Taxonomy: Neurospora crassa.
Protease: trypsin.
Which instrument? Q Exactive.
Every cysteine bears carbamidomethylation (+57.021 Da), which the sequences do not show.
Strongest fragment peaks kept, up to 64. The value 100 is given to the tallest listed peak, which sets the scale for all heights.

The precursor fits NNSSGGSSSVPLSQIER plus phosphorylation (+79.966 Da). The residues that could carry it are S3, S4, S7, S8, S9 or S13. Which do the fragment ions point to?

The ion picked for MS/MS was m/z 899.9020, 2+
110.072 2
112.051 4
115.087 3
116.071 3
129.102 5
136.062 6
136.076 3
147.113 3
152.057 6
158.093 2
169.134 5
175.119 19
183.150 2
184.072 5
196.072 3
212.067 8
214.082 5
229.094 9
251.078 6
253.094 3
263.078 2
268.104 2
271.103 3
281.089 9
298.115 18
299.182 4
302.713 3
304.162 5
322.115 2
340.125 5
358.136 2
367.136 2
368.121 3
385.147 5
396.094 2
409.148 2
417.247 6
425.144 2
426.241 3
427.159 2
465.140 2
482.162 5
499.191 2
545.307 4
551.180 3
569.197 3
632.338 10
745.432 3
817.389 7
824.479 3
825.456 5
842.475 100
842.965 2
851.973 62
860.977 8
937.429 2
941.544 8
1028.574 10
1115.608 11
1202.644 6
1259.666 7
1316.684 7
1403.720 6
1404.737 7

It is S3, and not S4, that fits b3 at 396.094 and y14 at 1403.720. Take y12 at 1259.666, y13 at 1316.684 and y14 at 1403.720: this evidence fits S3 and not S7. The ions y10 at 1115.608, y12 at 1259.666 and y13 at 1316.684 fit S3 and not S8. With the modification at S3, the peptide reads NNS(ph)SGGSSSVPLSQIER.

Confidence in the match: almost certain
Fragment annotation: 842.475 is y7; 175.119 is y1; 298.115 is b3-H3PO4; 1115.608 is y10; 1028.574 is y9; 632.338 is y5; 229.094 is b2; 941.544 is y8; 212.067 is b2-NH3; 1316.684 is y13; 1259.666 is y12; 1403.720 is y14; 417.247 is y3; 1202.644 is y11; 304.162 is y2; 825.456 is y7-NH3; 385.147 is b4-H3PO4; 545.307 is y4; 745.432 is y6; 499.191 is b6-H3PO4; 396.094 is b3; 158.093 is y1-NH3